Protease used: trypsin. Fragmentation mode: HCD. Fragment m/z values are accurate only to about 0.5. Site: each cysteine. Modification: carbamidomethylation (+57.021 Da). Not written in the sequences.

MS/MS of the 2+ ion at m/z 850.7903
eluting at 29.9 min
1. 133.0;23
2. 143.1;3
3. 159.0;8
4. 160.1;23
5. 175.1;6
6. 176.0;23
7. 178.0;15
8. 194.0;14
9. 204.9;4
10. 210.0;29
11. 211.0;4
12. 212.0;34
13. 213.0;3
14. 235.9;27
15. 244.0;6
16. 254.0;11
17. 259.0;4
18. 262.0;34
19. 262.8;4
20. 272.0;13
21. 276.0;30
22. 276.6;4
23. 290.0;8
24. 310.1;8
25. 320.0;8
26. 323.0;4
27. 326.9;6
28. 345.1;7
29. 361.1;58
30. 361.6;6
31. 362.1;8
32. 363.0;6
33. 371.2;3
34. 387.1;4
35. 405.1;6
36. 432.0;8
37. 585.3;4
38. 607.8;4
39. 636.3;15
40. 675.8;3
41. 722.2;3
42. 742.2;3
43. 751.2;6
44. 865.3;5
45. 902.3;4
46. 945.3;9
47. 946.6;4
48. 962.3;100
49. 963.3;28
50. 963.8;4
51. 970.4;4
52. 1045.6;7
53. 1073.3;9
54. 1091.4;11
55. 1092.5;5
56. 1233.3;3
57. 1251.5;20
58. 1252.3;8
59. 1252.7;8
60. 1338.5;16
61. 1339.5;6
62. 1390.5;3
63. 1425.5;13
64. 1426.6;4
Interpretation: DCSSCEPNDCDWR
Certainty: 0.99
Alternatives: none
Mods: only the fixed ones
Molecular formula: C64H93N21O28S3
Mass error: -0.0 ppm
Share of listed intensity explained: 49%
Backbone bonds with an ion: 10 of 12
Neutral mass: 1699.566 Da
Residues the ladder does not order: D1-C2, C10-D11
Fragment annotation: y1 at 175.1 | y2 at 361.1 | y4 at 636.3 | y5 at 751.2 | y6 at 865.3 | y7 at 962.3 | y8 at 1091.4 | y9 at 1251.5 | y10 at 1338.5 | y11 at 1425.5 | b2 at 276.0 | y7-NH3 at 945.3 | y8-H2O at 1073.3 | y9-H2O at 1233.3 | b2-NH3 at 259.0 | b3-H2O at 345.1 | b4-H2O at 432.0 | b6-NH3 at 722.2 | W immonium at 159.0 | y7 13C at 963.3 | y8 13C at 1092.5 | y9 13C at 1252.3 | y10 13C at 1339.5 | y11 13C at 1426.6